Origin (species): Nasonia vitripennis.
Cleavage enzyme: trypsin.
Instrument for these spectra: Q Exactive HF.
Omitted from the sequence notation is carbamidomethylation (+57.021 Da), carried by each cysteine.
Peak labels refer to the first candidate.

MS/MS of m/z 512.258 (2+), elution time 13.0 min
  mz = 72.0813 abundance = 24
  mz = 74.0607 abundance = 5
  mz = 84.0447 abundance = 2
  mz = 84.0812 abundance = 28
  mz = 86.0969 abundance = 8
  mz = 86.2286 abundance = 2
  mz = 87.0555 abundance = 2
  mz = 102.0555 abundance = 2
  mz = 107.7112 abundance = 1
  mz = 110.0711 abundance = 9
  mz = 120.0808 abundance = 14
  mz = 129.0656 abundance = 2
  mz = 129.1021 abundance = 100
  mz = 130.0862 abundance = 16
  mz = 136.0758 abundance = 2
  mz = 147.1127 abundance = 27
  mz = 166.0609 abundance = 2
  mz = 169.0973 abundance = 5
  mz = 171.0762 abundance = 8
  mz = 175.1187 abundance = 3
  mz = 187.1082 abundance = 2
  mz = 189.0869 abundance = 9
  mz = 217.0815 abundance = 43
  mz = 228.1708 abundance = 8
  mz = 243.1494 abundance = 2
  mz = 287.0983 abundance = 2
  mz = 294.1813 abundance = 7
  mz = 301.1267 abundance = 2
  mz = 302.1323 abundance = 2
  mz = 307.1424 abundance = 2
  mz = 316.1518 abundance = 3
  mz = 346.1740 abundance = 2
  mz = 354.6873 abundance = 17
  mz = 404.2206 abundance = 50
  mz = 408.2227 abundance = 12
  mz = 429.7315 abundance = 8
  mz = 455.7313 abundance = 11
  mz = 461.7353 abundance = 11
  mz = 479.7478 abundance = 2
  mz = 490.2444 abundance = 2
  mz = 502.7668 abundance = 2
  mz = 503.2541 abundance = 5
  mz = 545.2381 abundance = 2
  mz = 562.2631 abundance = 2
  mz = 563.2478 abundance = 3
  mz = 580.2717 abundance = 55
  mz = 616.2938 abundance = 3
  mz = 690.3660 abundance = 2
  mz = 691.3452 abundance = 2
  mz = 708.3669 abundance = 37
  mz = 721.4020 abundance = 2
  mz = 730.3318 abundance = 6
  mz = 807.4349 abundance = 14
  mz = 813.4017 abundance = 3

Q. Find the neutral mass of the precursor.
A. With 1.00728 as the proton mass, (m/z − 1.00728) × 2 = 1022.501 Da.

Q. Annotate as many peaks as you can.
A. 147.1127 y1; 294.1813 y2; 408.2227 y3; 580.2717 y5; 708.3669 y6; 354.6873 y6++; 807.4349 y7; 404.2206 y7++; 461.7353 y8++; 217.0815 b2; 316.1518 b3; 616.2938 b6; 730.3318 b7; 129.1021 y1-H2O; 130.0862 y1-NH3; 562.2631 y5-H2O; 563.2478 y5-NH3; 691.3452 y6-NH3; 346.1740 y6-NH3++; 74.0607 a1; 189.0869 a2; 503.2541 p-H2O++; 228.1708 internal VK; 287.0983 internal GDN; 72.0813 imm(V); 84.0812 imm(K-NH3); 87.0555 imm(N); 120.0808 imm(F)

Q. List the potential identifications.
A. {"TDVKGDNFK": 0.99}

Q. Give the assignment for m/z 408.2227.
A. The peak at m/z 408.2227 is the ion y3, which here means the last 3 residues (NFK), charge 1+.

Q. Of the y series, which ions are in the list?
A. y1, y2, y3, y5, y6, y7 and y8.

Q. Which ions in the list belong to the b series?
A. b2, b3, b6 and b7.